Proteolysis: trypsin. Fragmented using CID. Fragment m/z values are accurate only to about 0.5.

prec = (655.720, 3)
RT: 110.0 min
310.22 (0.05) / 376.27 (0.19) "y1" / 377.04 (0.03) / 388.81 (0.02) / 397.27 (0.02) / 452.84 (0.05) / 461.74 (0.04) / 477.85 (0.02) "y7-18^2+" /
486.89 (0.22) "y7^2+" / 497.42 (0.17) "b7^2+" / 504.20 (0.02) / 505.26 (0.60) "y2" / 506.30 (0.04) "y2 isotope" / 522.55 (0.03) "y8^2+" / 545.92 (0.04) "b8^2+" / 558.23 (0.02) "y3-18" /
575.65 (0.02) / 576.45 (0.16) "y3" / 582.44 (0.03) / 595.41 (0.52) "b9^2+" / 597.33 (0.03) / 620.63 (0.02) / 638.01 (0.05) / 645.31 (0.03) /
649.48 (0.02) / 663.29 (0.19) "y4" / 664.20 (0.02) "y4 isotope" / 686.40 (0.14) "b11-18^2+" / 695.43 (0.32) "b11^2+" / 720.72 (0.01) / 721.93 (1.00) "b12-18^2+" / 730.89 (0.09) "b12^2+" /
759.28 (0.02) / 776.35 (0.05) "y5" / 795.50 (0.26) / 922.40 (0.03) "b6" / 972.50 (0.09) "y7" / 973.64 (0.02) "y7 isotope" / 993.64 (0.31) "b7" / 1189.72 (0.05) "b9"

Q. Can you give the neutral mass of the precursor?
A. 1964.138 Da, calculated as (m/z − 1.00728) × 3.

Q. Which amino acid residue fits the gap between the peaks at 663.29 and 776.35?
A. Here the gap is 113.06, a match for leucine or isoleucine (L/I) with its residue mass of 113.08.

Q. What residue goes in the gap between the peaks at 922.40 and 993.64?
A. The residue matching the gap of 71.24 is alanine (A), residue mass 71.04.

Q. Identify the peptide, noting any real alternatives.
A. [TMT6plex]-FPLATYAPVISAEK[TMT6plex]
Confidence: 0.99
Next best: -

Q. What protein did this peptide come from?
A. Tubulin alpha-1A chain (Tuba1a, P68369), residues 267 to 280; it is shared, with other genes numbering 6.

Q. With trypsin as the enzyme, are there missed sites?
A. No missed cleavages.

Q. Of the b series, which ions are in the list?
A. b6, b7, b8, b9, b11 and b12.

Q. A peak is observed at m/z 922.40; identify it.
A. What appears at m/z 922.40 is b6, namely the first 6 residues (FPLATY), charge 1+.